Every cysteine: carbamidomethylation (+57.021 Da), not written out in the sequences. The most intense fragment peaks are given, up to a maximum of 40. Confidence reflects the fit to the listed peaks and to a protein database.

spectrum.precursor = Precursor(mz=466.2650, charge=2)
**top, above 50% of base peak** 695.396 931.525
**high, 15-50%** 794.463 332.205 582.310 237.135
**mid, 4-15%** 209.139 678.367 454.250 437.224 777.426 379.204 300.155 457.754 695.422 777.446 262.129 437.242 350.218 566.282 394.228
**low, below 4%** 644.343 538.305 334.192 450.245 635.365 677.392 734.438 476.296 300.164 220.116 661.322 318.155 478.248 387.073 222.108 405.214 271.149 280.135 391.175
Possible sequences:
  HVLQHAAR (confidence 99%)
Calculated monoisotopic mass: 930.5148 Da | Precursor mass error: +0.7 ppm | Bond coverage: 5 of 7 | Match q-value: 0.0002 | Source protein: Holliday junction branch migration complex subunit RuvB (ruvB, B8H454) | Protein positions: 189-196 | Precursor neutral mass: 930.515 Da | Residues whose order the peaks leave open: H5-A7
Fragment matches:
209.14: a2+
237.14: b2+
300.16: y3-NH3+
332.21: b3-H2O+
350.22: b3+
379.20: b7++
437.22: y4-NH3+
450.25: internal-LQHA
454.25: y4+
457.75: precursor-NH3++
582.31: y5+
678.37: y6-NH3+
695.40: y6+
777.45: y7-NH3+
794.46: y7+
931.53: precursor+

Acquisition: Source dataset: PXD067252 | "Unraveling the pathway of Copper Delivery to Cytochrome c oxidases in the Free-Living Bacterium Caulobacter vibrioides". Taxon: Caulobacter vibrioides NA1000. Sample conditions: strain: NA1000; material: whole cells. enzyme=trypsin. Instrument of acquisition: timsTOF Pro.